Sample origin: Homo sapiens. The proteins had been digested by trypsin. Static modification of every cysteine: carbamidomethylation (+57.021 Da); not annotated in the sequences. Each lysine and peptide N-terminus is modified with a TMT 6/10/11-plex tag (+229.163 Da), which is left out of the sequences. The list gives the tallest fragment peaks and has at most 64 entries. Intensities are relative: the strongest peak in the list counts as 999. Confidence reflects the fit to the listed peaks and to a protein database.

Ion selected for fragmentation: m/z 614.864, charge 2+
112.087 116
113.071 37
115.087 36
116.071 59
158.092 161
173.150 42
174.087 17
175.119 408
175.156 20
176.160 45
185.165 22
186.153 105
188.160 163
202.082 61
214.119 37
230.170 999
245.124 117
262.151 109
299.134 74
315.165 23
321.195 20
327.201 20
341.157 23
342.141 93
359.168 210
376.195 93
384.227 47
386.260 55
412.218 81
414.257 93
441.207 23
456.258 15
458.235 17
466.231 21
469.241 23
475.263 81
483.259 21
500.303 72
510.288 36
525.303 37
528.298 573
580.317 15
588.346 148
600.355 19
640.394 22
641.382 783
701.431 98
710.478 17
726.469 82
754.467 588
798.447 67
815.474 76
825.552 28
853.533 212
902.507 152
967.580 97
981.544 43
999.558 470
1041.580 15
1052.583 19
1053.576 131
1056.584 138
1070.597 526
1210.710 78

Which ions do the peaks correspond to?
immonium R-NH3 112.087, y1-NH3 158.092, int(SN-CO) 174.087, y1 175.119, int(SN) 202.082, int(VN) 214.119, cleaved tag 230.170, y2-NH3 245.124, y2 262.151, int(SNI) 315.165, int(LVN) 327.201, y3-NH3 359.168, y3 376.195, a2 386.260, b2 414.257, y4-NH3 458.235, y4 475.263, a3 500.303, b3-H2O 510.288, b3 528.298, y5 588.346, b4 641.382, y6 701.431, a5 726.469, b5 754.467, y7-NH3 798.447, y7 815.474, b6 853.533, y8 902.507, b7 967.580

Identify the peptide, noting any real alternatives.
PSNILVNSR
Confidence: confident

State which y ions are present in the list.
y1, y2, y3, y4, y5, y6, y7 and y8.

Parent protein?
Dual specificity mitogen-activated protein kinase kinase 1 (MAP2K1, Q02750), residues 193 to 201 (not unique: other genes encoding it, 1).

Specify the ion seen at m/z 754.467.
What appears at m/z 754.467 is b5, namely the first 5 residues (PSNIL), charge 1+.